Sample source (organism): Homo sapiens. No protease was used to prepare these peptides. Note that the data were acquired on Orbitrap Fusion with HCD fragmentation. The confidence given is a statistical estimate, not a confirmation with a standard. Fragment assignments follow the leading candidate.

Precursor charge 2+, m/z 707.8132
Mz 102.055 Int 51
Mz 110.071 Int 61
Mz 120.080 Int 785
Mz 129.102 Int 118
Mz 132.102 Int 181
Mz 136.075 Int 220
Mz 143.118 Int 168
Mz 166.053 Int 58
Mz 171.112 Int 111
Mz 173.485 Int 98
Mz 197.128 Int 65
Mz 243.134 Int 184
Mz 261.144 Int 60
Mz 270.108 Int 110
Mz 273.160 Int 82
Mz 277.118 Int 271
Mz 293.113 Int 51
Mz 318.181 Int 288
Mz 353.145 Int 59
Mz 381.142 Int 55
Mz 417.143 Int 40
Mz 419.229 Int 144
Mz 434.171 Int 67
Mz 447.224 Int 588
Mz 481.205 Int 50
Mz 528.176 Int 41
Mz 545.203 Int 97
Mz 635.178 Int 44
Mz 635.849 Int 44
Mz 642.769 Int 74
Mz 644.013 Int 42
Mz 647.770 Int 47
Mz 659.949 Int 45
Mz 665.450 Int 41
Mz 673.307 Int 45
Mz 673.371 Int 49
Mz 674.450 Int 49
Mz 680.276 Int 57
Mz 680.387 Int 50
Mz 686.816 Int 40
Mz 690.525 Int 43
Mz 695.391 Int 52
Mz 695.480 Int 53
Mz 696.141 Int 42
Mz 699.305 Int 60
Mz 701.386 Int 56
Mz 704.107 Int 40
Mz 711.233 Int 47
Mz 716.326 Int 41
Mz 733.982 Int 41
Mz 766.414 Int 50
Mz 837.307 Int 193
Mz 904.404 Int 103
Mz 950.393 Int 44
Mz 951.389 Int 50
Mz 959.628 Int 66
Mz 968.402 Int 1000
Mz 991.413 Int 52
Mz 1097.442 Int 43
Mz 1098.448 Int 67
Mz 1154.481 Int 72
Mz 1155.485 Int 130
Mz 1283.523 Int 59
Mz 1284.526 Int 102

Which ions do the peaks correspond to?
102.055: imm(E), 120.080: imm(F), 132.102: y1, 136.075: imm(Y), 143.118: a2, 171.112: b2, 243.134: y2-H2O, 261.144: y2, 270.108: int(PGD), 277.118: int(FE), 293.113: int(YE), 318.181: b3, 417.143: int(PGDM(+15.99)), 419.229: a4, 447.224: b4, 545.203: int(PGDM(+15.99)Q), 699.305: y5, 716.326: b7, 904.404: y8-CH4SO, 950.393: y8-H2O, 951.389: y8-H2O 13C, 968.402: y8, 991.413: b9, 1097.442: y9, 1154.481: b10, 1283.523: b11

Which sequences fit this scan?
GLFEPGDM(+15.99)QYEL [very strong, 99%]

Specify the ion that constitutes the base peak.
The peak at m/z 968.402 belongs to y8, i.e. the last 8 residues (PGDMQYEL), charge 1+.

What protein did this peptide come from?
Alkaline phosphatase, tissue-nonspecific isozyme (ALPL, P05186), residues 288 to 299.